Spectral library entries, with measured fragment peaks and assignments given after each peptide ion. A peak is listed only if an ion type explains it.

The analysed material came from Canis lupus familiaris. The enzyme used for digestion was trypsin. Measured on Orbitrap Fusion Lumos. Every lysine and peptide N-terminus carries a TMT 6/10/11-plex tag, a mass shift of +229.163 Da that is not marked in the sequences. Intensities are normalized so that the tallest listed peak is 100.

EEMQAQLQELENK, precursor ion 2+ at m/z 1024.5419
1. 230.170; 100 = whole tag
2. 331.217; 9 = a1+
3. 359.213; 18 = b1+
4. 376.276; 25 = y1+
5. 460.261; 19 = a2+
6. 473.296; 12 = y2-NH3+
7. 488.256; 41 = b2+
8. 490.319; 32 = y2+
9. 619.295; 26 = b3+
10. 619.362; 22 = y3+
11. 719.360; 22 = a4+
12. 732.447; 27 = y4+
13. 747.354; 53 = b4+
14. 818.390; 31 = b5+
15. 861.490; 16 = y5+
16. 946.453; 43 = b6+
17. 989.550; 15 = y6+
18. 1059.534; 18 = b7+
19. 1102.631; 15 = y7+
20. 1187.597; 13 = b8+
21. 1301.727; 18 = y9+
22. 1316.640; 25 = b9+
Chance of being right: 99%

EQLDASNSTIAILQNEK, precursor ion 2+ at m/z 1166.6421
1. 230.170; 74 = whole tag
2. 331.218; 20 = a1+
3. 359.213; 27 = b1+
4. 376.275; 41 = y1+
5. 459.278; 13 = a2+
6. 487.271; 59 = b2+
7. 505.318; 22 = y2+
8. 600.355; 19 = b3+
9. 619.362; 23 = y3+
10. 715.383; 100 = b4+
11. 747.419; 25 = y4+
12. 786.419; 39 = b5+
13. 860.504; 54 = y5+
14. 973.589; 25 = y6+
15. 987.496; 22 = b7+
16. 1044.626; 40 = y7+
17. 1074.533; 14 = b8+
18. 1147.578; 15 = a9+
19. 1157.571; 26 = b9-H2O+
20. 1158.129; 19 = p-NH3++
21. 1175.575; 33 = b9+
22. 1270.647; 13 = b10-H2O+
23. 1288.666; 16 = b10+
24. 1342.663; 11 = b11-NH3+
25. 1359.697; 58 = b11+
26. 1472.776; 17 = b12+
27. 1617.901; 17 = y13+
Chance of being right: 99%

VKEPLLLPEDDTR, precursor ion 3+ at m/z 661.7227
1. 158.092; 5 = y1-NH3+
2. 175.119; 12 = y1+
3. 227.103; 7 = EP internal
4. 230.170; 37 = whole tag
5. 259.140; 4 = y2-NH3+
6. 276.167; 100 = y2+
7. 301.244; 6 = a1+
8. 342.130; 7 = PED internal
9. 391.194; 13 = y3+
10. 456.802; 13 = b4++
11. 457.158; 13 = PEDD internal
12. 506.222; 8 = y4+
13. 686.499; 5 = b2+
14. 715.294; 5 = y6-NH3+
15. 732.319; 25 = y6+
16. 787.546; 19 = a3+
17. 815.542; 25 = b3+
18. 845.406; 11 = y7+
19. 958.486; 9 = y8+
20. 997.685; 31 = a5+
21. 1025.680; 59 = b5+
22. 1110.769; 22 = a6+
23. 1138.765; 61 = b6+
24. 1168.630; 16 = y10+
25. 1223.850; 5 = a7+
26. 1251.850; 30 = b7+
27. 1708.006; 7 = b11+
Chance of being right: 99%

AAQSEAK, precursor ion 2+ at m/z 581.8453
1. 230.170; 100 = whole tag
2. 273.212; 17 = a1+
3. 301.207; 51 = b1+
4. 372.244; 22 = b2+
5. 376.275; 24 = y1+
6. 447.313; 50 = y2+
7. 500.302; 15 = b3+
8. 587.334; 21 = b4+
9. 663.389; 39 = y4+
10. 716.377; 15 = b5+
11. 787.415; 26 = b6+
12. 791.446; 30 = y5+
13. 862.486; 51 = y6+
Chance of being right: 99%